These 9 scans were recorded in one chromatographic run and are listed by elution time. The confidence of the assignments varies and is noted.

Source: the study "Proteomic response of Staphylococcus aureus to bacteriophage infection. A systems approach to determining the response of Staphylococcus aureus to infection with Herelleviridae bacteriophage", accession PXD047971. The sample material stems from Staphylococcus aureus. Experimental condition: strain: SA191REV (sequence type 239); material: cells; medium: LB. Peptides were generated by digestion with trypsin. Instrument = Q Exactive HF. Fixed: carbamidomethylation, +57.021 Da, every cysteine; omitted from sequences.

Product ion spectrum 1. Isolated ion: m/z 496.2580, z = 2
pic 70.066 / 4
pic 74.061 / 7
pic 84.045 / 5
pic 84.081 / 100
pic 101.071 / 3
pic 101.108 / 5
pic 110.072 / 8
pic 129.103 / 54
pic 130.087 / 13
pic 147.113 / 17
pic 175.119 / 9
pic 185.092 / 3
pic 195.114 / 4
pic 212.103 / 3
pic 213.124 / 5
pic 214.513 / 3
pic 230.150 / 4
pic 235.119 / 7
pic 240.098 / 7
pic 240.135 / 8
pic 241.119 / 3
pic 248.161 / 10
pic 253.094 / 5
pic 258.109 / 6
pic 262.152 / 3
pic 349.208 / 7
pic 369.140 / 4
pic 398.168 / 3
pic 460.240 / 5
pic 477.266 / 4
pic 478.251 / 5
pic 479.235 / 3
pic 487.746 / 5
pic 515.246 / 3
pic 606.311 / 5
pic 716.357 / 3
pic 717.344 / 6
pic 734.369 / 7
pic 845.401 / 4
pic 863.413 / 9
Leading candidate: KEQEQTTK
Posterior probability: 99%
Mods: none
Chemical formula: C40H70N12O17
Calculated mass: 990.4982 Da
Precursor mass error: +3.3 ppm
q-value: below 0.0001
Fragment matches:
m/z 147.113: y_1 +K
m/z 248.161: y_2 +T
m/z 349.208: y_3 +T
m/z 477.266: y_4 +Q
m/z 606.311: y_5 +E
m/z 734.369: y_6 +Q
m/z 863.413: y_7 +E
m/z 515.246: b_4
m/z 845.401: b_7 +QTT
m/z 129.103: y_1-H2O
m/z 130.087: y_1-NH3
m/z 460.240: y_4-NH3
m/z 716.357: y_6-H2O
m/z 717.344: y_6-NH3
m/z 240.135: b_2-H2O
m/z 241.119: b_2-NH3
m/z 101.108: a_1
m/z 230.150: a_2
m/z 487.746: p-NH3^2
m/z 74.061: T immonium
m/z 84.045: E-H2O immonium
m/z 84.081: K-NH3 immonium
m/z 101.071: Q immonium

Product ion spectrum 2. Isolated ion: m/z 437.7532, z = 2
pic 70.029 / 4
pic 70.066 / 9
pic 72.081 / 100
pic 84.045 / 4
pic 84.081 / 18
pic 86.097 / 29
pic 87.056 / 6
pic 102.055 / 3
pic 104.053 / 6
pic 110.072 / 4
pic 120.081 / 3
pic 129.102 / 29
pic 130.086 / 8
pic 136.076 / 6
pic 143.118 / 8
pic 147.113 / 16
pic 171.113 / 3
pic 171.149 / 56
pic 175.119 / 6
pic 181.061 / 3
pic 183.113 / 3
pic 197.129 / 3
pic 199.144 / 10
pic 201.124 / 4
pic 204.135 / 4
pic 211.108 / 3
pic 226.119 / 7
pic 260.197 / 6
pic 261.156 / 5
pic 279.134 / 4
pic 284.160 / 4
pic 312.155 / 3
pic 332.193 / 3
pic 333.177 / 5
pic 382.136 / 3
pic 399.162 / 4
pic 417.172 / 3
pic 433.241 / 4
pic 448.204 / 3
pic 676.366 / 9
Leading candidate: VVGSNSALK
Posterior probability: 90%
Mods: none
Chemical formula: C37H67N11O13
Calculated mass: 873.4920 Da
Precursor mass error: -0.2 ppm
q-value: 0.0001
Fragment matches:
m/z 147.113: y_1 +K
m/z 260.197: y_2 +L
m/z 676.366: y_7
m/z 199.144: b_2 +VV
m/z 129.102: y_1-H2O
m/z 130.086: y_1-NH3
m/z 201.124: y_4-NH3^2
m/z 171.149: a_2
m/z 72.081: V immonium
m/z 84.081: K-NH3 immonium
m/z 86.097: L/I immonium
m/z 87.056: N immonium

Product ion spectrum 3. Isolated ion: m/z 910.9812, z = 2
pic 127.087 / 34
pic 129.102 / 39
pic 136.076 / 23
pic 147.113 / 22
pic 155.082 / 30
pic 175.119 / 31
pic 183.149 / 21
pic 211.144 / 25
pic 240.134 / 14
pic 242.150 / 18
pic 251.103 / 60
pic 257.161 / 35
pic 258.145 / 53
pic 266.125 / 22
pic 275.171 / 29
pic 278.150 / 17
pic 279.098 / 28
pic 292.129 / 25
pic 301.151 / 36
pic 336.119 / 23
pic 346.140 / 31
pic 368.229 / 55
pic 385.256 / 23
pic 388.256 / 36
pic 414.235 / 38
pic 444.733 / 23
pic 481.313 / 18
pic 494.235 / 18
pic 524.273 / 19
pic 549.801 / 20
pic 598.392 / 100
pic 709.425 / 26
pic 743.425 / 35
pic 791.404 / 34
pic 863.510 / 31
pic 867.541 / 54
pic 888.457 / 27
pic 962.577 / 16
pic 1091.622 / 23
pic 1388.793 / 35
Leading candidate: DYGPPTVEVHQPIIQK
Posterior probability: 99%
Mods: none
Chemical formula: C83H129N21O25
Calculated mass: 1819.9468 Da
Precursor mass error: +0.5 ppm
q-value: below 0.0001
Fragment matches:
m/z 147.113: y_1 +K
m/z 275.171: y_2 +Q
m/z 388.256: y_3 +I
m/z 598.392: y_5 +PI
m/z 863.510: y_7 +HQ
m/z 962.577: y_8 +V
m/z 1091.622: y_9 +E
m/z 1388.793: y_12 +PTV
m/z 743.425: y_13^2 +P
m/z 279.098: b_2 +DY
m/z 336.119: b_3 +G
m/z 129.102: y_1-H2O
m/z 257.161: y_2-H2O
m/z 258.145: y_2-NH3
m/z 709.425: y_6-NH3
m/z 251.103: a_2
m/z 127.087: internal-GP-CO
m/z 155.082: internal-GP
m/z 183.149: internal-PI-CO
m/z 211.144: internal-PI
m/z 242.150: internal-IQ
m/z 266.125: internal-HQ
m/z 494.235: internal-EVHQ
m/z 524.273: internal-PPTVE
m/z 136.076: Y immonium

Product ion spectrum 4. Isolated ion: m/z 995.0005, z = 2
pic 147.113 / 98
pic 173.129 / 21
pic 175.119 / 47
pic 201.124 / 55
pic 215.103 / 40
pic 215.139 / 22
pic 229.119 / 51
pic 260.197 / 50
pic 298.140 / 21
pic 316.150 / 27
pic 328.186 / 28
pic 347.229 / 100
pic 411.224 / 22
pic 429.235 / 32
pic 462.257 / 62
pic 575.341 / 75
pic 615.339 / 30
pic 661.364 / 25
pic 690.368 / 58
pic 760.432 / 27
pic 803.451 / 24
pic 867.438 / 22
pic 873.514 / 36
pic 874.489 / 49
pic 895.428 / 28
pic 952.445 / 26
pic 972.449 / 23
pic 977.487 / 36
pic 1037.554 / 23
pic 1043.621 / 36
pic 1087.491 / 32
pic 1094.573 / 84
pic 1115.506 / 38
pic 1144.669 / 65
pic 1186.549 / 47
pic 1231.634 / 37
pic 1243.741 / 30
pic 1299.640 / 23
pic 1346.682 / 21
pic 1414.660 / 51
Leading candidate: VDITSQNHGYAIDIDSLK
Posterior probability: 99%
Mods: none
Chemical formula: C86H137N23O31
Calculated mass: 1987.9851 Da
Precursor mass error: +0.7 ppm
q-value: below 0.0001
Fragment matches:
m/z 147.113: y_1 +K
m/z 260.197: y_2 +L
m/z 347.229: y_3 +S
m/z 462.257: y_4 +D
m/z 575.341: y_5 +I
m/z 690.368: y_6 +D
m/z 803.451: y_7 +I
m/z 874.489: y_8 +A
m/z 1037.554: y_9 +Y
m/z 1094.573: y_10 +G
m/z 1231.634: y_11 +H
m/z 215.103: b_2 +VD
m/z 328.186: b_3 +I
m/z 429.235: b_4 +T
m/z 895.428: b_8
m/z 952.445: b_9 +G
m/z 1115.506: b_10 +Y
m/z 1186.549: b_11 +A
m/z 1299.640: b_12 +I
m/z 1414.660: b_13 +D
m/z 411.224: b_4-H2O
m/z 867.438: a_8
m/z 173.129: internal-SL-CO
m/z 201.124: internal-SL
m/z 215.139: internal-IT
m/z 229.119: internal-DI
m/z 298.140: internal-IDS-H2O
m/z 316.150: internal-IDS

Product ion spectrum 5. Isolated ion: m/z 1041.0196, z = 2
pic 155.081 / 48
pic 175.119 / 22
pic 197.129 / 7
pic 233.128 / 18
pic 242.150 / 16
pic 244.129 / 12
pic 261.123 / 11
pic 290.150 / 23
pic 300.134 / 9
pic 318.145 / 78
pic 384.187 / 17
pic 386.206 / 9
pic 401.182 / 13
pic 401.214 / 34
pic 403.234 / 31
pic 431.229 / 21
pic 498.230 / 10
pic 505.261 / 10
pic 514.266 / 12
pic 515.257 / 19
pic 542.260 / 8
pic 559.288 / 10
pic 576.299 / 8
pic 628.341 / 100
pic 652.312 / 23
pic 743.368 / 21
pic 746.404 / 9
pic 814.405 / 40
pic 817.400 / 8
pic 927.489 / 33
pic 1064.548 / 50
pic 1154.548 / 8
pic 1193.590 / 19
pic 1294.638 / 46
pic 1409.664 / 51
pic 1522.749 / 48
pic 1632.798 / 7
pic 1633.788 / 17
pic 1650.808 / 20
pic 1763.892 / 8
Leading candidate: GPYLQLDTEHLADLNPER
Posterior probability: 99%
Mods: none
Chemical formula: C91H141N25O31
Calculated mass: 2080.0225 Da
Precursor mass error: +1.0 ppm
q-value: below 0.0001
Fragment matches:
m/z 175.119: y_1 +R
m/z 401.214: y_3 +PE
m/z 515.257: y_4 +N
m/z 628.341: y_5 +L
m/z 743.368: y_6 +D
m/z 814.405: y_7 +A
m/z 927.489: y_8 +L
m/z 1064.548: y_9 +H
m/z 1193.590: y_10 +E
m/z 1294.638: y_11 +T
m/z 1409.664: y_12 +D
m/z 1522.749: y_13 +L
m/z 1650.808: y_14 +Q
m/z 1763.892: y_15 +L
m/z 155.081: b_2 +GP
m/z 318.145: b_3 +Y
m/z 431.229: b_4 +L
m/z 559.288: b_5 +Q
m/z 1154.548: b_10
m/z 384.187: y_3-NH3
m/z 498.230: y_4-NH3
m/z 1632.798: y_14-H2O
m/z 1633.788: y_14-NH3
m/z 817.400: y_14-NH3^2
m/z 300.134: b_3-H2O
m/z 542.260: b_5-NH3
m/z 290.150: a_3
m/z 403.234: a_4
m/z 233.128: internal-PY-CO
m/z 242.150: internal-LQ
m/z 261.123: internal-PY

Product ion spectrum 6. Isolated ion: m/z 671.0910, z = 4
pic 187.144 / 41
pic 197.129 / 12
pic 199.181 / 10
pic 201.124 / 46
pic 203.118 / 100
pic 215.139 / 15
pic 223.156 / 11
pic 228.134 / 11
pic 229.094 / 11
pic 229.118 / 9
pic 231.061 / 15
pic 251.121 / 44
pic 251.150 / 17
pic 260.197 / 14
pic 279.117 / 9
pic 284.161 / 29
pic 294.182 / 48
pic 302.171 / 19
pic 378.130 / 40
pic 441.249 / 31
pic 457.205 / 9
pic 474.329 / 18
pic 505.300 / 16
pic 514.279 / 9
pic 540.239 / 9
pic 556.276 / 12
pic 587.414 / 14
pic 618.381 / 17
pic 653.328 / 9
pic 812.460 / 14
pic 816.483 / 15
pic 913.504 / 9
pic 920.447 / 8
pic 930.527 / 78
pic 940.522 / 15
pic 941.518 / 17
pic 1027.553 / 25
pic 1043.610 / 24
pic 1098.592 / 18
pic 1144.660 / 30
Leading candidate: FMNNQEELHIVDIASGAGHLSATVK
Posterior probability: 90%
Mods: none
Chemical formula: C116H185N33O38S
Calculated mass: 2680.3279 Da
Precursor mass error: +2.6 ppm
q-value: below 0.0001
Fragment matches:
m/z 505.300: y_5
m/z 618.381: y_6 +L
m/z 812.460: y_8 +GH
m/z 940.522: y_10 +GA
m/z 1027.553: y_11 +S
m/z 514.279: y_11^2
m/z 1098.592: y_12 +A
m/z 279.117: b_2 +FM
m/z 201.124: y_4-NH3^2
m/z 251.121: a_2
m/z 941.518: y_10 isotope

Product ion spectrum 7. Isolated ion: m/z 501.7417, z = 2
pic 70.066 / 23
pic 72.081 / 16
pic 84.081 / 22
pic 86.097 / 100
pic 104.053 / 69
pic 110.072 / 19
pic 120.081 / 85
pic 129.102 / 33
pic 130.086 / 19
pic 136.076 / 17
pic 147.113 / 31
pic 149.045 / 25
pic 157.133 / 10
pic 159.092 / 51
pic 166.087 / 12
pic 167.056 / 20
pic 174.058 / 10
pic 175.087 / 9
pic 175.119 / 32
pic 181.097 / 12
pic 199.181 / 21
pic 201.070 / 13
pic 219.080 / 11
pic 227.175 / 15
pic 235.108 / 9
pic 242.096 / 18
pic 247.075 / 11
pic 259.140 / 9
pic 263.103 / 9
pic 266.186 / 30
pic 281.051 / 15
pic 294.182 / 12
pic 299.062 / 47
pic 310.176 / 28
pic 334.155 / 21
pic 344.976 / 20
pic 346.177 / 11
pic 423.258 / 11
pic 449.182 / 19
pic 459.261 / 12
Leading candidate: MDFWLYK
Posterior probability: 98%
Mods: none
Chemical formula: C50H67N9O11S
Calculated mass: 1001.4681 Da
Precursor mass error: +0.8 ppm
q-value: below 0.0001
Fragment matches:
m/z 147.113: y_1 +K
m/z 310.176: y_2 +Y
m/z 423.258: y_3 +L
m/z 247.075: b_2 +MD
m/z 129.102: y_1-H2O
m/z 130.086: y_1-NH3
m/z 219.080: a_2
m/z 235.108: internal-DF-CO
m/z 263.103: internal-DF
m/z 334.155: internal-FW
m/z 449.182: internal-DFW
m/z 84.081: K-NH3 immonium
m/z 86.097: L/I immonium
m/z 104.053: M immonium
m/z 120.081: F immonium
m/z 136.076: Y immonium
m/z 159.092: W immonium

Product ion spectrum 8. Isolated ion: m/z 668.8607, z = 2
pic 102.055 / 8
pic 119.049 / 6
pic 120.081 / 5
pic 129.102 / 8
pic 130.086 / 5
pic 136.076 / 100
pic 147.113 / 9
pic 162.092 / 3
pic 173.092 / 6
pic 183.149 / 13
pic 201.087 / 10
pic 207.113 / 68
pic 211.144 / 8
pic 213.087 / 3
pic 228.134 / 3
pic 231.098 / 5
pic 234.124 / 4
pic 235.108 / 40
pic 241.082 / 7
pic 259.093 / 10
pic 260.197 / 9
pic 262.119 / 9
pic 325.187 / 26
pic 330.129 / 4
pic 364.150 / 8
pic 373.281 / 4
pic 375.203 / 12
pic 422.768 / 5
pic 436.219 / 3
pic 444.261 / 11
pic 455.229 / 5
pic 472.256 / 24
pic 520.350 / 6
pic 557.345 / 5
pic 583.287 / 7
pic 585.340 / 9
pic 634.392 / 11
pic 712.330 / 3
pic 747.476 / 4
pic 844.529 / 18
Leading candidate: YAEEPINFILK
Posterior probability: 99%
Mods: none
Chemical formula: C64H97N13O18
Calculated mass: 1335.7075 Da
Precursor mass error: -0.5 ppm
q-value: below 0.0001
Fragment matches:
m/z 147.113: y_1 +K
m/z 260.197: y_2 +L
m/z 373.281: y_3 +I
m/z 520.350: y_4 +F
m/z 634.392: y_5 +N
m/z 747.476: y_6 +I
m/z 844.529: y_7 +P
m/z 422.768: y_7^2
m/z 235.108: b_2 +YA
m/z 364.150: b_3 +E
m/z 129.102: y_1-H2O
m/z 130.086: y_1-NH3
m/z 207.113: a_2
m/z 173.092: internal-AE-CO
m/z 183.149: internal-PI-CO
m/z 201.087: internal-AE
m/z 211.144: internal-PI
m/z 228.134: internal-IN
m/z 231.098: internal-EE-CO
m/z 234.124: internal-NF-CO
m/z 241.082: internal-EE-H2O
m/z 259.093: internal-EE
m/z 262.119: internal-NF
m/z 325.187: internal-PIN
m/z 330.129: internal-AEE
m/z 375.203: internal-INF
m/z 472.256: internal-PINF
m/z 585.340: internal-PINFI
m/z 102.055: E immonium
m/z 120.081: F immonium
m/z 136.076: Y immonium

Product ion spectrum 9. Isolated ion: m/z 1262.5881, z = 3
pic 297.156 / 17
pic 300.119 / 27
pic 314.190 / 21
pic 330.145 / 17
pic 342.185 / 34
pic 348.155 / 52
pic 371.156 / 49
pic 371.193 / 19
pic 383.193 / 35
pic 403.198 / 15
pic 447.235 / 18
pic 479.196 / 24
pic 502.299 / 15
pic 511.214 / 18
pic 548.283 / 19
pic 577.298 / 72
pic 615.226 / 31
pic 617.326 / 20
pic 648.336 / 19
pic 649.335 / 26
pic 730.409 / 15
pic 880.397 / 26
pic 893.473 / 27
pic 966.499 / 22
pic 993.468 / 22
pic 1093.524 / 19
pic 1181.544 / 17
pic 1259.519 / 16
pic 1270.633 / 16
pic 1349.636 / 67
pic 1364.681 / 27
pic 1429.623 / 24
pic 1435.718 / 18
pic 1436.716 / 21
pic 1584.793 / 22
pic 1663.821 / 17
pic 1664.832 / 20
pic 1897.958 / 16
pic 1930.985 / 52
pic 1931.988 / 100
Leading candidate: LATPAQFSETVSAVCLPSADEDFPAGMLCATTGWGK
Posterior probability: 60%
Fragment matches:
m/z 447.235: y_4
m/z 548.283: y_5 +T
m/z 649.335: y_6 +T
m/z 880.397: y_8 +CA
m/z 1181.544: y_11 +GML
m/z 1349.636: y_13 +PA
m/z 297.156: internal-PAQ
m/z 371.156: internal-PSAD
m/z 615.226: internal-PSADED